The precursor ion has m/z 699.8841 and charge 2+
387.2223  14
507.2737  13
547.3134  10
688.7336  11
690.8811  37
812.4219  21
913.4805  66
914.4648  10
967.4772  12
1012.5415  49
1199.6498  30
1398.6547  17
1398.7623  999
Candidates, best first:
1) LSSVVTQHDAK[hydroxyisobutyryl]K [long shot]
Observed mass: 1397.754 Da
Marked peaks: b4+ (387.2223), y4+ (547.3134), precursor-H2O++ (690.8811), y6+ (812.4219), y7+ (913.4805), b9+ (967.4772), y8+ (1012.5415), precursor+ (1398.7623)

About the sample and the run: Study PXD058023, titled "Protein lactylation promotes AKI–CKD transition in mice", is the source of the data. The analysed material came from Mus musculus. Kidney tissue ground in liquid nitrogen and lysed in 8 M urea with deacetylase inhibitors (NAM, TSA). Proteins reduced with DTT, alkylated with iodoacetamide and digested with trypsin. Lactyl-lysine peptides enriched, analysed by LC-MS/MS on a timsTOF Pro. Sample details: material: kidney. Protein digestion was performed with trypsin. The instrument was timsTOF Pro. These are deconvoluted peaks, so an ion of higher charge, the precursor included, can appear at its 1+ m/z.